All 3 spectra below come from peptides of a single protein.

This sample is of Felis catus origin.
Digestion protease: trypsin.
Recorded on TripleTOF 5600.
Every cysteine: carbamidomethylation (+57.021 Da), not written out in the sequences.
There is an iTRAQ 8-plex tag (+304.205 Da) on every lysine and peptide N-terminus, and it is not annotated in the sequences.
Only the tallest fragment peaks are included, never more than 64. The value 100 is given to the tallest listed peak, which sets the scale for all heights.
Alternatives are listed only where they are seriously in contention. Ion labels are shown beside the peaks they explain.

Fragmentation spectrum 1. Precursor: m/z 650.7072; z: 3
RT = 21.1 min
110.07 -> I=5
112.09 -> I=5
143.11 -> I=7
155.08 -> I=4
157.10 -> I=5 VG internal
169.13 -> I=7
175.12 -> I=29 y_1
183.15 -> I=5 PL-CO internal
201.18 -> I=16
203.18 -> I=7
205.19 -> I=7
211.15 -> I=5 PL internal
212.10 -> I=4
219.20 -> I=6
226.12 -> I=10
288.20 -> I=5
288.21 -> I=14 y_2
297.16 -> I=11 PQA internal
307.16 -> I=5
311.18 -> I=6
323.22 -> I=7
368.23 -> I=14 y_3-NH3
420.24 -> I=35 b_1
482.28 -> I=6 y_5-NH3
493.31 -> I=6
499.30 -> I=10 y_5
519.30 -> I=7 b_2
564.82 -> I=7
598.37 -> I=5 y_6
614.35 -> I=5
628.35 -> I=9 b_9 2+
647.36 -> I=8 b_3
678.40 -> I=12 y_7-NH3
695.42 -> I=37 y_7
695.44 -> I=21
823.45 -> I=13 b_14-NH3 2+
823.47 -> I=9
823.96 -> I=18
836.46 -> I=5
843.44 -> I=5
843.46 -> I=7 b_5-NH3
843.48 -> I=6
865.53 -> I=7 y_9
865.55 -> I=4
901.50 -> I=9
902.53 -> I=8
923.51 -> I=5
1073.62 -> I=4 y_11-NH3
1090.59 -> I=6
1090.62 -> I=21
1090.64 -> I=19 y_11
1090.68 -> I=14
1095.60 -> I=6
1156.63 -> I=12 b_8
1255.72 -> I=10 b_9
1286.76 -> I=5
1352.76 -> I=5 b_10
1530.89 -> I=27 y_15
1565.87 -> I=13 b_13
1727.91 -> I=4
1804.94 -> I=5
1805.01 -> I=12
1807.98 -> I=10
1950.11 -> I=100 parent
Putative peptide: DVQGRPQAVPVGGPLR (confidence 99%)

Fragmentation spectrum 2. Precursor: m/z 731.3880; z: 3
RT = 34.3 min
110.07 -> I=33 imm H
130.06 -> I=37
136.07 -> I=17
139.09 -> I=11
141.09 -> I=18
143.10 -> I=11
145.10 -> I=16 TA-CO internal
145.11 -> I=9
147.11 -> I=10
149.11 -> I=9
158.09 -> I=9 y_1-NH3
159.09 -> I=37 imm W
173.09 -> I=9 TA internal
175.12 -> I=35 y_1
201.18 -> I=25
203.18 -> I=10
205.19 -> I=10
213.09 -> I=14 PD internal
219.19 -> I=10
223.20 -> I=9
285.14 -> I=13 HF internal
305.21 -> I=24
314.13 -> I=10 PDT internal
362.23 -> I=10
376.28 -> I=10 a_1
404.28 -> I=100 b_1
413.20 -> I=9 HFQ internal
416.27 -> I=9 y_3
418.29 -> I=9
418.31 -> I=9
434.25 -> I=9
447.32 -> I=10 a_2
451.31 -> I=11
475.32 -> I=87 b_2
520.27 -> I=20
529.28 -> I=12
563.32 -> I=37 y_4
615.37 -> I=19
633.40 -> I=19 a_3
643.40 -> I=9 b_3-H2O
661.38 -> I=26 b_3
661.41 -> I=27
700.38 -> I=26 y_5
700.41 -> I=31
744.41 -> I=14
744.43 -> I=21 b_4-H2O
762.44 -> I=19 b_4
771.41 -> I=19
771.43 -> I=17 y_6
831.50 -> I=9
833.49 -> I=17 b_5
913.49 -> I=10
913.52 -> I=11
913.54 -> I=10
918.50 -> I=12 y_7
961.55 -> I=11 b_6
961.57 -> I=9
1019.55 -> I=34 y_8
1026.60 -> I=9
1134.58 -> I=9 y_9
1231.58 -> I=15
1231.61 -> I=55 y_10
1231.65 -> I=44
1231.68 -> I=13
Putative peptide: VAWTAQPDTFAHFQLR (confidence 99%)

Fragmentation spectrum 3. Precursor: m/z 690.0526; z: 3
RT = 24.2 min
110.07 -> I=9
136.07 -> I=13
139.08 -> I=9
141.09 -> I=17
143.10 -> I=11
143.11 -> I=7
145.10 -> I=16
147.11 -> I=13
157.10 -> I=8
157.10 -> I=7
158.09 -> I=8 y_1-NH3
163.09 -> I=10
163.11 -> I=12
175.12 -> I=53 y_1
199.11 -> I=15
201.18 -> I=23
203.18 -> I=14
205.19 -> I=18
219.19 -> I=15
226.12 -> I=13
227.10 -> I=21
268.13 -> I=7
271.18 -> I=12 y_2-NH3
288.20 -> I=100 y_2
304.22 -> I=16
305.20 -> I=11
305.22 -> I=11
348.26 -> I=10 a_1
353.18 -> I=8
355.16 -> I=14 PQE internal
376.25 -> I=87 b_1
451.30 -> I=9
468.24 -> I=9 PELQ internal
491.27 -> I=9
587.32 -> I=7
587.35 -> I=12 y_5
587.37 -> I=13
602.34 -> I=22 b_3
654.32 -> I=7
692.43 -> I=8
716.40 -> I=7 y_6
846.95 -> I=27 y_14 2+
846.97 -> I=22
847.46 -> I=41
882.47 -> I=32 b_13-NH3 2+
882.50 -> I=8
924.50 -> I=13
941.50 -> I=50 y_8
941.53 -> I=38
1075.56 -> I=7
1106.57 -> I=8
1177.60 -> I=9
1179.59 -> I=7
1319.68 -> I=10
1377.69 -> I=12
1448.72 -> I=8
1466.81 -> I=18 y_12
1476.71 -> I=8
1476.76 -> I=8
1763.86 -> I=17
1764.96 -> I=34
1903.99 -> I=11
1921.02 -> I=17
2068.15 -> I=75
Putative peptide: APELQQRPQELGELR (confidence 99%)

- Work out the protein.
  Tenascin XB (TNXB, A0ABI7YZP1).